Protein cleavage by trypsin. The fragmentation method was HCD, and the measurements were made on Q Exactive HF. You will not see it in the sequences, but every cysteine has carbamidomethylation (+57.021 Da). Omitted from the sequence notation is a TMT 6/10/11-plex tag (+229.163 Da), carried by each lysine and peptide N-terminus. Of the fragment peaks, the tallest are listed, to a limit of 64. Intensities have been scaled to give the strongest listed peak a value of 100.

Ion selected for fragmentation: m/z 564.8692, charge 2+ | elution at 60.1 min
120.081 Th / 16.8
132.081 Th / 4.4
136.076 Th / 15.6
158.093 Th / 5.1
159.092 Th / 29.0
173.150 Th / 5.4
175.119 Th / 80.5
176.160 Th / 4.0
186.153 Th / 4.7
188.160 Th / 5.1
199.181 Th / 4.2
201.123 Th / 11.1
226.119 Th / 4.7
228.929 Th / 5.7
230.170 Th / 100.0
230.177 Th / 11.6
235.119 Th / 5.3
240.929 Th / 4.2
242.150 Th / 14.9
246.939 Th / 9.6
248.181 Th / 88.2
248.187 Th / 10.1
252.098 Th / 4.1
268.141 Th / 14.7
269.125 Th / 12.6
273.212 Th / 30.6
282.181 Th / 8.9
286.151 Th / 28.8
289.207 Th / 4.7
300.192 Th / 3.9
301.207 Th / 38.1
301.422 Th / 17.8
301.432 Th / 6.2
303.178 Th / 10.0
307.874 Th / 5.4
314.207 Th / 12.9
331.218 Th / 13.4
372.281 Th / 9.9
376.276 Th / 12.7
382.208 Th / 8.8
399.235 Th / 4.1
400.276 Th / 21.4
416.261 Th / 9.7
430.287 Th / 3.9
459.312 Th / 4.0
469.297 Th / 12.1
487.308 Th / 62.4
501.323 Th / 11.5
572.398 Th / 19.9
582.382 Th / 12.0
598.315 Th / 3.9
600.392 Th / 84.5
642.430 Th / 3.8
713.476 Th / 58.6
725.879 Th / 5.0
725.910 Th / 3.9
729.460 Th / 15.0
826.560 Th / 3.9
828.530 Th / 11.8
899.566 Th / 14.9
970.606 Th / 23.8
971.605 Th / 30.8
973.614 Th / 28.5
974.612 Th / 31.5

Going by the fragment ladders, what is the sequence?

The precursor, m/z 564.8692 with charge state 2+, has neutral mass 1127.724 Da.

y ladder (C-terminus first), start = water + proton (19.018):
y1 175.119: +156.101 = R
y2 303.178: +128.059 = Q
y3 416.261: +113.083 = L/I
y5 642.430: +226.169 = possibly L/I + L/I
y6 729.460: +87.030 = S
y7 828.530: +99.070 = V
The last y ion falls 300.20 short of MH+, which corresponds to A with the terminal +229.16

b series, read from the N-terminus, beginning at a proton (1.007):
b1 301.207: +300.200 = A with the terminal +229.16
b2 400.276: +99.069 = V
b3 487.308: +87.032 = S
b4 600.392: +113.084 = L/I
b5 713.476: +113.084 = L/I
b6 826.560: +113.084 = L/I
(MH+ - H2O) less the final b ion: 284.16 = perhaps Q + R (order unknown)

The spectrum matches AVSLLLQR, whose calculated mass is 1127.723 Da. These steps cannot tell L from I.

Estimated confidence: 0.99
Labelled peaks: {"y1-NH3": 158.09, "y1": 175.12, "internal-SL": 201.12, "whole tag": 230.17, "internal-LQ": 242.15, "a1": 273.21, "internal-VSL-H2O": 282.18, "y2-NH3": 286.15, "internal-VSL": 300.19, "b1": 301.21, "y2": 303.18, "internal-SLL": 314.21, "a2": 372.28, "y3-NH3": 399.24, "b2": 400.28, "y3": 416.26, "a3": 459.31, "b3-H2O": 469.30, "b3": 487.31, "a4": 572.40, "b4-H2O": 582.38, "b4": 600.39, "y5": 642.43, "b5": 713.48, "y6": 729.46, "b6": 826.56, "y7": 828.53}